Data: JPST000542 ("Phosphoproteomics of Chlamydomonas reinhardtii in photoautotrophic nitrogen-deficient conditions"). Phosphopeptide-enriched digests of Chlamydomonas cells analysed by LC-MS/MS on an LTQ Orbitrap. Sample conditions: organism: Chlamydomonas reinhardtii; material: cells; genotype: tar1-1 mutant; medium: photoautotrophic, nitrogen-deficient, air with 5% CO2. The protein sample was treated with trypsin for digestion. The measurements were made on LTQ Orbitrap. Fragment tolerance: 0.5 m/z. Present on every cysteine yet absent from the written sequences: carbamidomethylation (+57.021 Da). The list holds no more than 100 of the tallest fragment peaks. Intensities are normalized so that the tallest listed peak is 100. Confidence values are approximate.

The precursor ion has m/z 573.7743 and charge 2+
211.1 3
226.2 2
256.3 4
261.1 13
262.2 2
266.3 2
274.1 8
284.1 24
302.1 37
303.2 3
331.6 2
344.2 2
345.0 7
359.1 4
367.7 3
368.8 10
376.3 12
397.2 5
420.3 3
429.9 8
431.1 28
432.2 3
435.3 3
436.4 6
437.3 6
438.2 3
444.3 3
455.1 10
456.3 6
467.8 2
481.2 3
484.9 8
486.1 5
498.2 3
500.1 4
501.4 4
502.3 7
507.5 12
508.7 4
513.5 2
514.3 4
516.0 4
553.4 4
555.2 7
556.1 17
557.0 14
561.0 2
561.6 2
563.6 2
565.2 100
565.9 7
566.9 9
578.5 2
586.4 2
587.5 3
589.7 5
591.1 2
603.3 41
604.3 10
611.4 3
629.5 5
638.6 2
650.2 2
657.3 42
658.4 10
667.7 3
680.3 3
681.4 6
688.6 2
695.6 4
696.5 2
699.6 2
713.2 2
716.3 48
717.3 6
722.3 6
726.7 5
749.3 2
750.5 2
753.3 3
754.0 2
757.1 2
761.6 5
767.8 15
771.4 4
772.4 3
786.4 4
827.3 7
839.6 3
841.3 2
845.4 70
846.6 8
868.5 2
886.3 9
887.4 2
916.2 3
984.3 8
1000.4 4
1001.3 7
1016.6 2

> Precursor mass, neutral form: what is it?
1145.534 Da, calculated as (m/z − 1.00728) × 2.

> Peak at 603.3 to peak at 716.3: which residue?
It works out to 113.0, which fits leucine or isoleucine (L/I) (residue mass 113.1).

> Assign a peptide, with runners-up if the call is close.
DWELLNDNK (99%)

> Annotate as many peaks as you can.
261.1 y2; 274.1 a2; 284.1 b2-H2O; 302.1 b2 or y5++; 376.3 y3; 431.1 b3; 432.2 b3 isotope; 565.2 precursor-H2O++; 603.3 y5; 604.3 y5 isotope; 657.3 b5; 658.4 b5 isotope; 716.3 y6; 717.3 y6 isotope; 753.3 b6-H2O; 771.4 b6; 845.4 y7; 846.6 y7 isotope; 886.3 b7; 887.4 b7 isotope; 1000.4 b8

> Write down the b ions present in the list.
b3, b5, b6, b7 and b8.

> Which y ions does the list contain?
y2, y3, y5, y6 and y7.

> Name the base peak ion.
m/z 565.2 represents precursor-H2O++, namely the whole peptide after loss of water.